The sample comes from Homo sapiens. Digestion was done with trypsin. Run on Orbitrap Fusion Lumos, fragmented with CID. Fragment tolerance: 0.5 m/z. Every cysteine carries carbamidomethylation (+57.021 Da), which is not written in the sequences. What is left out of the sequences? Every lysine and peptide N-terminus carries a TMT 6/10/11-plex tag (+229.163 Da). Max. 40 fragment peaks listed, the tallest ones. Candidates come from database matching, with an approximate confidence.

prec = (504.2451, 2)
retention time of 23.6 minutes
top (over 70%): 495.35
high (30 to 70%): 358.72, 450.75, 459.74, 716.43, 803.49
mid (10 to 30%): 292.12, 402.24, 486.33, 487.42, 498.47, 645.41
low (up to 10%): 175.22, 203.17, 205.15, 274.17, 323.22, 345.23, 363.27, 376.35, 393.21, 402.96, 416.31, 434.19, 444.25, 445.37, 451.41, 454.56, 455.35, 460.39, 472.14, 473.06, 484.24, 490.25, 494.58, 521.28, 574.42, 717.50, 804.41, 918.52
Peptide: DAASAASDA, probability 0.99
Modifications: only the fixed ones; Chemical formula: C37[13C]4H67N10[15N]O18; Calculated mass: 1006.4770 Da; Precursor error: -1.3 ppm; Explained intensity: 51%; Source protein: Nucleolar pre-ribosomal-associated protein 1 (URB1, O60287); Residues: 2263-2271; Species: Homo sapiens; Order not shown by the fragments: D1-A3
What each peak is:
205.15 y_2
292.12 y_3
363.27 y_4
434.19 y_5
521.28 y_6
487.42 b_3
574.42 b_4
645.41 b_5
716.43 b_6
803.49 b_7
918.52 b_8
274.17 y_3-H2O
495.35 precursor-H2O++
717.50 b_6 isotope
804.41 b_7 isotope